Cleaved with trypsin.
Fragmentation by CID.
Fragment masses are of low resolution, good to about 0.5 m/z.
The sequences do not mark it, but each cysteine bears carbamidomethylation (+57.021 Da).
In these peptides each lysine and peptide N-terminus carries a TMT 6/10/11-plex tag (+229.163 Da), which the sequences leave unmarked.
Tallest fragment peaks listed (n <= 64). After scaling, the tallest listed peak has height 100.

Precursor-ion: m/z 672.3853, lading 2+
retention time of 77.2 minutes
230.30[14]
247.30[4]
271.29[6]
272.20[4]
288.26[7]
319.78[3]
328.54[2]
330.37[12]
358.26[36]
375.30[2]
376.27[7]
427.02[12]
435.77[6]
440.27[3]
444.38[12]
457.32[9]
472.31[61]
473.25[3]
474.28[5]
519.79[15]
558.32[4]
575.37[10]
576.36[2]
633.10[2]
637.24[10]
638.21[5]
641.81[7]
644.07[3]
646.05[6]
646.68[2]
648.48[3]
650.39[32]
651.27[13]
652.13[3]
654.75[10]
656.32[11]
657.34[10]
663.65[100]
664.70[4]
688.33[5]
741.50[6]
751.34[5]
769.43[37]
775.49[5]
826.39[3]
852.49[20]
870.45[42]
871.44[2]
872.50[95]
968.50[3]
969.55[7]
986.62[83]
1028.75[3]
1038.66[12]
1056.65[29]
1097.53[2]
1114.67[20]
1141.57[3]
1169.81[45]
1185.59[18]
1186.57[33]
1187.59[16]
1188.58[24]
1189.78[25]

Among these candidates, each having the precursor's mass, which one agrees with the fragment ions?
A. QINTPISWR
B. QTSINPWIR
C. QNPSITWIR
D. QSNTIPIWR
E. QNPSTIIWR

Answer: C

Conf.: 99%
Explained peaks:
precursor-H2O++: 663.65
y(7): 872.50
y(8): 986.62
b(2): 472.31
b(8): 1169.81
b(6): 870.45
b(5): 769.43
b(1): 358.26
b(7): 1056.65
b(6)-H2O: 852.49
a(2): 444.38
a(1): 330.37
b(7)-H2O: 1038.66
b(4): 656.32
y(4): 575.37
y(3)-NH3: 457.32
y(2): 288.26
y(8)-NH3: 969.55
a(5): 741.50
y(2)-NH3: 271.29
y(3): 474.28
y(6): 775.49
b(5)-H2O: 751.34
y(5): 688.33
y(4)-NH3: 558.32
b(2) isotope: 473.25
y(8)-H2O: 968.50
y(4) isotope: 576.36
b(6) isotope: 871.44